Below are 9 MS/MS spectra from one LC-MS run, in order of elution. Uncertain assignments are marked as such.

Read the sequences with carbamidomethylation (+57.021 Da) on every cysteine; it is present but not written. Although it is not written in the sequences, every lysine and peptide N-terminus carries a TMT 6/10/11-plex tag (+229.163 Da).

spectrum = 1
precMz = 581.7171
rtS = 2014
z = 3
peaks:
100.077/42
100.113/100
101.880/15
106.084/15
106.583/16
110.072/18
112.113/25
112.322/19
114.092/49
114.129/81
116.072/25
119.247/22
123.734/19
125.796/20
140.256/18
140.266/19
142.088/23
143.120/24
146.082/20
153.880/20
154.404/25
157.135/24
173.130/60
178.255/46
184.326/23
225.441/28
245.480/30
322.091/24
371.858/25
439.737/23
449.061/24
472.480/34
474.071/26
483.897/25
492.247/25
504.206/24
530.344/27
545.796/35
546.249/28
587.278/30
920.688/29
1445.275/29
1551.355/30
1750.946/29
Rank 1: no reliable match

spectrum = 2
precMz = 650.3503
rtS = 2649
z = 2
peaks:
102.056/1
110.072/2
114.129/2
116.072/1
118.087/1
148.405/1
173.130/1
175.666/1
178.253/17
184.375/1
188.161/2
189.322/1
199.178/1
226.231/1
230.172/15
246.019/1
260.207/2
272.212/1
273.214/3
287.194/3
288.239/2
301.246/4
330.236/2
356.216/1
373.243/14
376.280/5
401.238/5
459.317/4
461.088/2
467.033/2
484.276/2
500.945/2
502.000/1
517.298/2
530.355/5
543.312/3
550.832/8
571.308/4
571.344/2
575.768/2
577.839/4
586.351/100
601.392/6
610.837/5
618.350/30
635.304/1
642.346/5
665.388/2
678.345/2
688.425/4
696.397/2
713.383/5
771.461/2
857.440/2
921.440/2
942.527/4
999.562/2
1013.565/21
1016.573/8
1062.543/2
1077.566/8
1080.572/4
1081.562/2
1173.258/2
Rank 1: GNM[Oxidation]SAAM[Oxidation]K
Confidence: weak
Fragment matches: 230.172 [tag ion] | 287.194 [b1] | 373.243 [a2] | 376.280 [y1] | 401.238 [b2] | 459.317 [y2-CH4SO] | 484.276 [b3-CH4SO] | 530.355 [y3-CH4SO] | 571.308 [b4-CH4SO] | 601.392 [y4-CH4SO] | 618.350 [prec-CH4SO++] | 635.304 [b4] | 642.346 [b5-CH4SO] | 665.388 [y4] | 688.425 [y5-CH4SO] | 713.383 [b6-CH4SO]

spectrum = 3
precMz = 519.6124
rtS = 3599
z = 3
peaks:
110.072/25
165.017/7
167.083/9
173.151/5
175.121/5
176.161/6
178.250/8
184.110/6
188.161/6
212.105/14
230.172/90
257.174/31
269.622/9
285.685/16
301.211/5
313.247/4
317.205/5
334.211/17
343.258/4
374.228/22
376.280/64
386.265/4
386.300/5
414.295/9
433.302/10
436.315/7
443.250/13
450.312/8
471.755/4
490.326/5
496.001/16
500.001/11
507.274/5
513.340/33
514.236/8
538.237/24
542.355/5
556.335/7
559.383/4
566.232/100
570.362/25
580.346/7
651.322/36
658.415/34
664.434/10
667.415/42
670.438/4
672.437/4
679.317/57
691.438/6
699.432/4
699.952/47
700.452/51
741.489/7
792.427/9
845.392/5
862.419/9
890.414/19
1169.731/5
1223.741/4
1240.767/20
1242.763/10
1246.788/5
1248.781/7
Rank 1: no confident match

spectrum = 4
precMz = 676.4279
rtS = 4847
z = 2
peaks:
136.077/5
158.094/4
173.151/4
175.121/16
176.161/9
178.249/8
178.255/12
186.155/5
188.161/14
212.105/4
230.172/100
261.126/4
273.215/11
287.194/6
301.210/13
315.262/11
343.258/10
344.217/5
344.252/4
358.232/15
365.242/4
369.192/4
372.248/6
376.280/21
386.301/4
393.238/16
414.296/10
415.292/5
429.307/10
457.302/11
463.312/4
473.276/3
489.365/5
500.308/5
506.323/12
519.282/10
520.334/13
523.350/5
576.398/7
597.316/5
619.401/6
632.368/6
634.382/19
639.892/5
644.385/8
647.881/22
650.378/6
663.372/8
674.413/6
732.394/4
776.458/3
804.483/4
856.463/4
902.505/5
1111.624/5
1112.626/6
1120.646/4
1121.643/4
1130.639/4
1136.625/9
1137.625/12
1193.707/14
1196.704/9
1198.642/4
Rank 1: no peptide assigned

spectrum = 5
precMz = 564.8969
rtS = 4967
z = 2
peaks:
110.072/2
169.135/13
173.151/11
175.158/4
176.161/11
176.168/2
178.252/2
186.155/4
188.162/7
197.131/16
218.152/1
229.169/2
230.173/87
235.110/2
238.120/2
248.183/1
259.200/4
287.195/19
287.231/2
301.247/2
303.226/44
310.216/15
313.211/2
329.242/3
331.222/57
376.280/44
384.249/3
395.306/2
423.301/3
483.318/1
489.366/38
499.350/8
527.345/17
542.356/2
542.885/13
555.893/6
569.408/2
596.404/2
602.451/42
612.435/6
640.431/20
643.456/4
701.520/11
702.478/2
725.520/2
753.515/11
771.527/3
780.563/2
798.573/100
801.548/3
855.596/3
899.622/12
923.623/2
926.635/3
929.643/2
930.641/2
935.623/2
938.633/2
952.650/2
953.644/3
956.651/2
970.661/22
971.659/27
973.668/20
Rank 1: unassigned

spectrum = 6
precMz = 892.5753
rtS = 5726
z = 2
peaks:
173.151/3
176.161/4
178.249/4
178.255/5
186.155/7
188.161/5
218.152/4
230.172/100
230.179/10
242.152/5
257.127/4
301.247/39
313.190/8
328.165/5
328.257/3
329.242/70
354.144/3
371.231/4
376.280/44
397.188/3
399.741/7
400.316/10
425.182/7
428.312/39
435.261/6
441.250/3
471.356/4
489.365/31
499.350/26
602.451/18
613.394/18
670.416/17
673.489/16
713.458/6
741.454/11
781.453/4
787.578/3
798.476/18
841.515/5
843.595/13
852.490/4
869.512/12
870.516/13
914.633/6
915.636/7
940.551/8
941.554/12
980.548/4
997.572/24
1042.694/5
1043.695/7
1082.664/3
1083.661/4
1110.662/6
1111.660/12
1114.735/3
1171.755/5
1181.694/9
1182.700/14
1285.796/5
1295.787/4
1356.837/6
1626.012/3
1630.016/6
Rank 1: VVANGAGAAGIAIIK isolated at M+1
Confidence: strong
Elemental formula: C75[13C]8H145N19[15N]2O21
Calculated monoisotopic mass: 1782.1133 Da
Bonds covered: 14 of 14
Fragment matches: 230.172 [tag ion] | 242.152 [internal AGI] | 257.127 [internal GAGA] | 301.247 [a1] | 313.190 [internal AAGI] | 329.242 [b1] | 376.280 [y1] | 400.316 [a2] | 428.312 [b2] | 471.356 [a3] | 489.365 [y2] | 499.350 [b3] | 602.451 [y3] | 613.394 [b4] | 670.416 [b5] | 673.489 [y4] | 713.458 [a6] | 741.454 [b6] | 781.453 [b7-NH3] | 798.476 [b7] | 841.515 [a8] | 843.595 [y6] | 852.490 [b8-NH3] | 869.512 [b8] | 870.516 [b8 iso1] | 914.633 [y7] | 915.636 [y7 iso1] | 940.551 [b9] | 941.554 [b9 iso1] | 980.548 [b10-NH3] | 997.572 [b10] | 1042.694 [y9] | 1043.695 [y9 iso1] | 1082.664 [a11] | 1083.661 [a11 iso1] | 1110.662 [b11] | 1111.660 [b11 iso1] | 1181.694 [b12] | 1182.700 [b12 iso1]

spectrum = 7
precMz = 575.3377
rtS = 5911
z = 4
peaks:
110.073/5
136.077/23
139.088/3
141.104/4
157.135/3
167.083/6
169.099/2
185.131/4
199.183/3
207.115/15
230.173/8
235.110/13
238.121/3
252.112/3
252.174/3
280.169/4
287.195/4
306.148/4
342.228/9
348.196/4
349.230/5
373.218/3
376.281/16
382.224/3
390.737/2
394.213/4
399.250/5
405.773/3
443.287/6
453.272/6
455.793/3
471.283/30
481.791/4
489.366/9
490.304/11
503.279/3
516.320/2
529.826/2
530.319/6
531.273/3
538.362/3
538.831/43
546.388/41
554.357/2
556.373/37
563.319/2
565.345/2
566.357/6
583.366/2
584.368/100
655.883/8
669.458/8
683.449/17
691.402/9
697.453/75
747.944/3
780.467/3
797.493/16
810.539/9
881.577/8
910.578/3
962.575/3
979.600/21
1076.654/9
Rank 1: none found

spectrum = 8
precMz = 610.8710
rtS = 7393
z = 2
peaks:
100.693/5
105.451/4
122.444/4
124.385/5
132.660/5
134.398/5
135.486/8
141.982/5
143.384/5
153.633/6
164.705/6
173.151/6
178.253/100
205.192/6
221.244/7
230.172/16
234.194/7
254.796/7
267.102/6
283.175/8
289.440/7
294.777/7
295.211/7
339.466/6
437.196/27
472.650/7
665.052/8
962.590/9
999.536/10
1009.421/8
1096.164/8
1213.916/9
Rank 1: not identified

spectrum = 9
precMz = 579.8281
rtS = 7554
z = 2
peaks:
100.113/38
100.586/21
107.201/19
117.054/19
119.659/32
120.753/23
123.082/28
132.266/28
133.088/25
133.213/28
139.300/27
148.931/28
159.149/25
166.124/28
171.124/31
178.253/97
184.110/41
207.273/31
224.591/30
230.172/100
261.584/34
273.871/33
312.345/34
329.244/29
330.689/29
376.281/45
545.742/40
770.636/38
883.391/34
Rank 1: unassigned

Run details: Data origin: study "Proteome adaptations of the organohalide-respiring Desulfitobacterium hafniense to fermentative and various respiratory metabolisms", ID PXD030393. organism=Desulfitobacterium hafniense DCB-2. Protease: trypsin. Setup: Orbitrap Fusion Lumos, HCD.